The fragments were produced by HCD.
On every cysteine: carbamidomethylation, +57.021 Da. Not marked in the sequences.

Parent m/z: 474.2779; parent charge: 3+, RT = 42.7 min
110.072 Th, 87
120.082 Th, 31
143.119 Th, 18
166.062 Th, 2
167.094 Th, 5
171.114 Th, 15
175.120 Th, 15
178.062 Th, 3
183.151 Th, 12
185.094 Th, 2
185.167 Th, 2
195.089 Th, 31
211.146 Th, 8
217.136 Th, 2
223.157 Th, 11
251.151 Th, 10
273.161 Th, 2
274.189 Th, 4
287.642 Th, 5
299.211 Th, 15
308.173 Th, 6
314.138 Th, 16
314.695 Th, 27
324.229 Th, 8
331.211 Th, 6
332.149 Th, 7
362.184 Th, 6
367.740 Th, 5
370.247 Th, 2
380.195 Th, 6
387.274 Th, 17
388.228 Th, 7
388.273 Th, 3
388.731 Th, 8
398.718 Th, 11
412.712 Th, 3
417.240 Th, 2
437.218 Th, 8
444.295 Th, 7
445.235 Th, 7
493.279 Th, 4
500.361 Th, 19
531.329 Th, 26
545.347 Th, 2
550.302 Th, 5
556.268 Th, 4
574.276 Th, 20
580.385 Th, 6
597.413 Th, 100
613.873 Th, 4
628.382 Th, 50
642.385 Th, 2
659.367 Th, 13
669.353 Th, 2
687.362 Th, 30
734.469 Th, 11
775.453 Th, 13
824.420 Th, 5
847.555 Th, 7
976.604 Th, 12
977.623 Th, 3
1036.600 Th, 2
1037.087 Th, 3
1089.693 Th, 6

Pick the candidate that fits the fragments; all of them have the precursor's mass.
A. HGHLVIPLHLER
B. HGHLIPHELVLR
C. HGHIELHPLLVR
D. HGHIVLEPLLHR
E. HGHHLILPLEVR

HGHIELHPLLVR, option C.

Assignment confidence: 0.99
Peak identities:
- y1, 175.120
- y2, 274.189
- y3, 387.274
- y4, 500.361
- y5, 597.413
- y5(2+), 299.211
- y6, 734.469
- y6(2+), 367.740
- y7, 847.555
- y8, 976.604
- y9, 1089.693
- y9(2+), 545.347
- y10(2+), 613.873
- y11(2+), 642.385
- b2, 195.089
- b3, 332.149
- b4, 445.235
- b5, 574.276
- b5(2+), 287.642
- b6, 687.362
- b7, 824.420
- b7(2+), 412.712
- y3-17, 370.247
- y5-17, 580.385
- b3-18, 314.138
- b5-18, 556.268
- b6-18, 669.353
- a2, 167.094
- a4, 417.240
- a6, 659.367
- int. PL-28, 183.151
- int. PL, 211.146
- int. HI-28, 223.157
- int. HI, 251.151
- int. GHI, 308.173
- int. PLL, 324.229
- int. HIE-18, 362.184
- int. HIE, 380.195
- int. GHIE, 437.218
- int. HIEL, 493.279
- imm(H), 110.072